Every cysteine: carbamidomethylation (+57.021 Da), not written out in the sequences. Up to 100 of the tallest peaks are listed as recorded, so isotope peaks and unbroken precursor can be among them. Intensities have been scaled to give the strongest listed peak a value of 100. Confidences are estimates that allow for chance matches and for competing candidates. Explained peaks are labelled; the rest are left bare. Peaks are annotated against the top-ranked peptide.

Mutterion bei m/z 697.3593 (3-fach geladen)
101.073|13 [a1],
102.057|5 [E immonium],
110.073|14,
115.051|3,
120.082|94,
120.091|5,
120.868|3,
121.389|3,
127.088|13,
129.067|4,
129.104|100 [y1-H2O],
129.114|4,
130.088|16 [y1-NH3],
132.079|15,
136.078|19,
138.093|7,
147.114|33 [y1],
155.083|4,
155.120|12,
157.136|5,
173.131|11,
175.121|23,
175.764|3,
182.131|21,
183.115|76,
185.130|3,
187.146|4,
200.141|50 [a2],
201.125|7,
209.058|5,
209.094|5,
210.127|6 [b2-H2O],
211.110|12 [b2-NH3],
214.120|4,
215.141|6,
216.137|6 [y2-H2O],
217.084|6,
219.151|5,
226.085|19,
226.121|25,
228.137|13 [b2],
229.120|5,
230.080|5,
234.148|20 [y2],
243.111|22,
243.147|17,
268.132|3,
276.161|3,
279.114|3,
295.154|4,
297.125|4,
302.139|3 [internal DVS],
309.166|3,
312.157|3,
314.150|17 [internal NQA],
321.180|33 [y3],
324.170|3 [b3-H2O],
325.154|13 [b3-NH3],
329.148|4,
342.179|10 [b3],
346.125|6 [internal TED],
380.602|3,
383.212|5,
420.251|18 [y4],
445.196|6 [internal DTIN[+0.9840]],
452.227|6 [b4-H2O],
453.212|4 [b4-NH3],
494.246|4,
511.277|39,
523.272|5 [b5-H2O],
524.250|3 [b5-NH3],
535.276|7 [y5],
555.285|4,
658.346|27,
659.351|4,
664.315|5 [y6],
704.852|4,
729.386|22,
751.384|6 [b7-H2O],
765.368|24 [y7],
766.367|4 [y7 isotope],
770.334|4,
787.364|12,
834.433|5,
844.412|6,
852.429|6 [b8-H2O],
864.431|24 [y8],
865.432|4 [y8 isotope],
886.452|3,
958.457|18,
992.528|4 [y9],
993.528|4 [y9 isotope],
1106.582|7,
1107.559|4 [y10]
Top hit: QVNQALDTIN[+0.9840]KVTEDVSSK
Reliability: tentative
Other possibilities: QVNQALDTINKVTEDVSSK selected as M+1 - doubtful

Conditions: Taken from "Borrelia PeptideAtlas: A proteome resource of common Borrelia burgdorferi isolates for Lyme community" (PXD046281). Origin (species): Borreliella burgdorferi. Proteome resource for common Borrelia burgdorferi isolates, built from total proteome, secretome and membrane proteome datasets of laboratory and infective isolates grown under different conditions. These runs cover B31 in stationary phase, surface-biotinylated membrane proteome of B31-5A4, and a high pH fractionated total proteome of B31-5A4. The sample: strain: B31; time: stationary phase; method: Q Exactive.